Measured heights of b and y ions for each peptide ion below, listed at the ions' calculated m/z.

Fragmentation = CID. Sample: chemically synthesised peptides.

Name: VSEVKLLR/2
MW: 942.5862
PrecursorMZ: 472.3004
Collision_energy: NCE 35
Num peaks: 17
175.1190 8 y1
187.1077 6 b2
272.1605 2 b5²⁺
288.2030 10 y2
314.7289 10 y5²⁺
316.1503 11 b3
379.2502 12 y6²⁺
385.2445 1 b7²⁺
401.2871 27 y3
415.2187 7 b4
422.7662 100 y7²⁺
529.3820 36 y4
628.4504 32 y5
656.3978 4 b6
757.4930 17 y6
769.4818 4 b7
844.5251 6 y7

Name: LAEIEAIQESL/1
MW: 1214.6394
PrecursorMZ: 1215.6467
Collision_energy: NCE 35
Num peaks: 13
427.2551 3 b4
476.2351 3 y4
556.2977 6 b5
589.3192 2 y5
627.3348 34 b6
660.3563 7 y6
740.4189 54 b7
789.3989 5 y7
868.4775 33 b8
902.4829 4 y8
997.5201 100 b9
1031.5255 4 y9
1084.5521 64 b10

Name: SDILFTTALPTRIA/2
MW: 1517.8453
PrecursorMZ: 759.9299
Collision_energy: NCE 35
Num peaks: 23
316.1503 2 b3
359.2401 2 y3
429.2344 3 b4
460.2878 2 y4
557.3406 100 y5
576.3028 8 b5
602.3585 3 y11²⁺
658.9005 23 y12²⁺
670.4246 38 y6
677.3505 6 b6
715.4061 27 b13²⁺
716.4139 18 y13²⁺
741.4617 27 y7
778.3981 2 b7
842.5094 8 y8
849.4352 18 b8
943.5571 13 y9
962.5193 48 b9
1059.5721 2 b10
1090.6255 9 y10
1160.6198 2 b11
1203.7096 2 y11
1316.7208 6 b12

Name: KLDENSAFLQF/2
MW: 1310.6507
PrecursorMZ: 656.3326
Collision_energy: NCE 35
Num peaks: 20
242.1863 16 b2
294.1448 23 y2
357.2133 3 b3
407.2289 17 y3
453.2218 10 b8²⁺
486.2558 7 b4
509.7638 62 b9²⁺
554.2973 16 y4
573.7931 100 b10²⁺
600.2988 5 b5
625.3344 5 y5
687.3308 6 b6
712.3665 3 y6
758.3679 37 b7
826.4094 3 y7
905.4363 99 b8
955.4520 1 y8
1018.5204 69 b9
1070.4789 2 y9
1146.5790 15 b10

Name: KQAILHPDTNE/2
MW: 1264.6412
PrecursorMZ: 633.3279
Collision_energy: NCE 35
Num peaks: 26
257.1608 3 b2
262.1034 2 y2
328.1979 3 b3
346.2161 3 b6²⁺
356.6485 2 y6²⁺
363.1510 6 y3
441.2820 7 b4
452.2560 5 b8²⁺
469.7325 2 y8²⁺
478.1780 3 y4
502.7798 10 b9²⁺
505.2511 2 y9²⁺
554.3661 20 b5
559.8013 41 b10²⁺
569.2804 13 y10²⁺
575.2308 89 y5
691.4250 100 b6
712.2897 25 y6
788.4777 3 b7
825.3737 14 y7
903.5047 13 b8
938.4578 7 y8
1004.5524 5 b9
1009.4949 18 y9
1118.5953 11 b10
1137.5535 18 y10

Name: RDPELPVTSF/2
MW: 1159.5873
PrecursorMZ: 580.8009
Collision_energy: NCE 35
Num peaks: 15
166.0863 2 y1
253.1183 17 y2
272.1353 2 b2
354.1660 17 y3
354.6874 4 b6²⁺
404.2216 3 b7²⁺
454.7455 12 b8²⁺
498.2307 36 b4
550.2871 96 y5
611.3148 100 b5
663.3712 6 y6
807.4359 43 b7
889.4666 2 y8
908.4836 30 b8
995.5156 11 b9

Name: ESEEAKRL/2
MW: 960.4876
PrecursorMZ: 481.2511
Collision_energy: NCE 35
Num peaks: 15
217.0819 3 b2
244.1712 2 y4²⁺
288.2030 20 y2
308.6925 8 y5²⁺
346.1245 4 b3
373.2138 15 y6²⁺
416.2980 100 y3
416.7298 53 y7²⁺
475.1671 2 b4
487.3351 29 y4
546.2042 3 b5
616.3777 18 y5
745.4203 11 y6
830.4003 2 b7
832.4523 2 y7